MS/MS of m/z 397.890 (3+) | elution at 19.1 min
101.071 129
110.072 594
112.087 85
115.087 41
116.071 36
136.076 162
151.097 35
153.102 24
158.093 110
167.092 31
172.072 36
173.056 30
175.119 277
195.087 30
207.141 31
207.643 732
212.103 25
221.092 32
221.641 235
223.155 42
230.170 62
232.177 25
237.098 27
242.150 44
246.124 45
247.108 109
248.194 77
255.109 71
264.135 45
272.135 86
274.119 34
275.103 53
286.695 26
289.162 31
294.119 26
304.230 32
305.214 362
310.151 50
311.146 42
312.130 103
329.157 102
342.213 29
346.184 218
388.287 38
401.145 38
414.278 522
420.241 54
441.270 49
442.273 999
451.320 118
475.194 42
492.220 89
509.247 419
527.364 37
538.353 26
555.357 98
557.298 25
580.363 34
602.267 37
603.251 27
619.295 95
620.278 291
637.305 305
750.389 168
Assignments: b1 (442.273); H immonium (110.072); a1 (414.278); y4 (509.247); intact tag (305.214); y5 (637.305); y5-17 (620.278); y1 (175.119); b1^2 (221.641); y3 (346.184); y6 (750.389); Y immonium (136.076); Q immonium (101.071); y1-17 (158.093); y3-17 (329.157); b2 (555.357); y4-17 (492.220); y2-17 (272.135); R-17 immonium (112.087); int(IQ) (242.150); a2 (527.364); int(GN) (172.072); int(YG) (221.092); y2 (289.162); b3^2 (342.213)
Sequences that fit:
  [+304.2071]-HIQYGNR | 0.99
Modifications: a TMTpro tag on the N-terminus | Molecular formula: C46[13C]7H83N15[15N]2O14 | Backbone bonds with an ion: 6 of 6 | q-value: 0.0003 | Observed mass: 1190.648 Da

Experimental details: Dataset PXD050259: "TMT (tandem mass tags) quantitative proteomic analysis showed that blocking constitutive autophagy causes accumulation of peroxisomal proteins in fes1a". The sample originates from Arabidopsis thaliana. Sample conditions: material: seedlings; medium: MS solid medium. Digestion protease: trypsin. Instrument = Q Exactive HF; fragmentation = HCD.